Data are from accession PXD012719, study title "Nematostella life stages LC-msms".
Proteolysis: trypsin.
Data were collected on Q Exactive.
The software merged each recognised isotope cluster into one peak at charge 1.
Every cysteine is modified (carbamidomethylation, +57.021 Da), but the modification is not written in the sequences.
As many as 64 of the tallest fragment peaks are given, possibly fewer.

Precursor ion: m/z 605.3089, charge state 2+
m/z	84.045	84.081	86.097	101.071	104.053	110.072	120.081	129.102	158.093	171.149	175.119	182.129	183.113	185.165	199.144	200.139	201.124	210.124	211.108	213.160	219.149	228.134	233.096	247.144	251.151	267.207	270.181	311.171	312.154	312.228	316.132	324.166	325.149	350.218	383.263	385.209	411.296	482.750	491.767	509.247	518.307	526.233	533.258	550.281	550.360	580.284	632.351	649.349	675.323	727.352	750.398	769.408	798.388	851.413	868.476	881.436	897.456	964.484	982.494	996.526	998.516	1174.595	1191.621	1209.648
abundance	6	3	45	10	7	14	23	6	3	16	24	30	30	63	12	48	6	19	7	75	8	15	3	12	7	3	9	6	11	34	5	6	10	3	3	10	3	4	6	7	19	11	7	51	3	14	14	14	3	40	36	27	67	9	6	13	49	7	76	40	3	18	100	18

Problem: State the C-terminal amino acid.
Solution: That is arginine (R).

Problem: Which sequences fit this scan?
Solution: QVTMTVPFMR (0.99)

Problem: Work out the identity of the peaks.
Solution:
mz,ion
982.494,y8
550.281,y4
200.139,a2
750.398,y6
175.119,y1
120.081,imm(F)
210.124,b2-H2O
228.134,b2
649.349,y5
881.436,y7
312.154,b3-NH3
101.071,a1
211.108,b2-NH3
533.258,y4-NH3
104.053,imm(M)
84.045,imm(Q-NH3)
311.171,b3-H2O
158.093,y1-NH3

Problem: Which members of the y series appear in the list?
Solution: y1, y4, y5, y6, y7 and y8.

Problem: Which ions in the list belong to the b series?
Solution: b2.

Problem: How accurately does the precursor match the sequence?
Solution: Calculated m/z 605.3096 implies an error of -1.1 ppm.